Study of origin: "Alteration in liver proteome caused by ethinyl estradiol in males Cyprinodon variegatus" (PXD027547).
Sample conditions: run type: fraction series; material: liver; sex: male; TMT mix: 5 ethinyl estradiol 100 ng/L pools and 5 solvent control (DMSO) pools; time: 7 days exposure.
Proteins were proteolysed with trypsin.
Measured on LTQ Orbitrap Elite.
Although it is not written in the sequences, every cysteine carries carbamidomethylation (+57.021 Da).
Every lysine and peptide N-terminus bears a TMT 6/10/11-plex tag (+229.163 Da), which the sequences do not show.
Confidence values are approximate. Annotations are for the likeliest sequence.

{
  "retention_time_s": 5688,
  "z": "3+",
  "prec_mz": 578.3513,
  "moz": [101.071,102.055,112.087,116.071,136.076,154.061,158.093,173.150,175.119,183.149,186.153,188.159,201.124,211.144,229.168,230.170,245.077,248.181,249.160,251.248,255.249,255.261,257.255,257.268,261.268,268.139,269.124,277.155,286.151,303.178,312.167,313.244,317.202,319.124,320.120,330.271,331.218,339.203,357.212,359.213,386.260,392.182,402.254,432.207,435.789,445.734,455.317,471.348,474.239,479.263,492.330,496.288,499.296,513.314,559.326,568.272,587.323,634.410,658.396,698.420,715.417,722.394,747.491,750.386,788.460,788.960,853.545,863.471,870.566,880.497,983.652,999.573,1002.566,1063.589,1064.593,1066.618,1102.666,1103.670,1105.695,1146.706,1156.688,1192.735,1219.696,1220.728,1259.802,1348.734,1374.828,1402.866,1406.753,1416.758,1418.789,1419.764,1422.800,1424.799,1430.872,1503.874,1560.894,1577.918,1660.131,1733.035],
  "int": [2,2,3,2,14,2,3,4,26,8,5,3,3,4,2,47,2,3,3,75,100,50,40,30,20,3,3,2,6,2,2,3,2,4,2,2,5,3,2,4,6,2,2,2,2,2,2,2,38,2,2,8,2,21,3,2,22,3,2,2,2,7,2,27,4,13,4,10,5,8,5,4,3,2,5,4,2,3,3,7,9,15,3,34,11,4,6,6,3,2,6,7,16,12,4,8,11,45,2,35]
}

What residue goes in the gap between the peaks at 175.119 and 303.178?
Observed difference: 128.059. Matching residue: glutamine (Q). Residue mass: 128.059.

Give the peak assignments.
* 101.07 = imm Q
* 102.06 = imm E
* 112.09 = imm R-NH3
* 136.08 = imm Y
* 158.09 = y(1)-NH3+
* 175.12 = y(1)+
* 230.17 = cleaved tag
* 286.15 = y(2)-NH3+
* 303.18 = y(2)+
* 331.22 = a(1)+
* 339.20 = internal PIQ
* 359.21 = b(1)+
* 392.18 = internal DLY
* 435.79 = y(5)++
* 474.24 = b(2)+
* 492.33 = y(6)++
* 496.29 = y(4)-NH3+
* 513.31 = y(4)+
* 559.33 = a(3)+
* 587.32 = b(3)+
* 634.41 = internal YIK
* 722.39 = a(4)+
* 747.49 = internal LYIK
* 750.39 = b(4)+
* 853.55 = y(5)-NH3+
* 863.47 = b(5)+
* 870.57 = y(5)+
* 983.65 = y(6)+
* 1192.74 = a(6)+
* 1220.73 = b(6)+
* 1259.80 = y(8)+
* 1374.83 = y(9)+
* 1402.87 = a(8)+
* 1430.87 = b(8)+
* 1733.04 = precursor+

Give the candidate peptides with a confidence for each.
EDLYIKPIQR 99%

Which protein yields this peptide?
Eukaryotic translation elongation factor 2b (A0A3Q2DAR4), residues 440 to 449.

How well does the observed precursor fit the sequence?
Calculated m/z 578.3502 implies an error of +1.8 ppm.

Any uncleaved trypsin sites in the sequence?
No missed sites.

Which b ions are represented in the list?
b1, b2, b3, b4, b5, b6 and b8.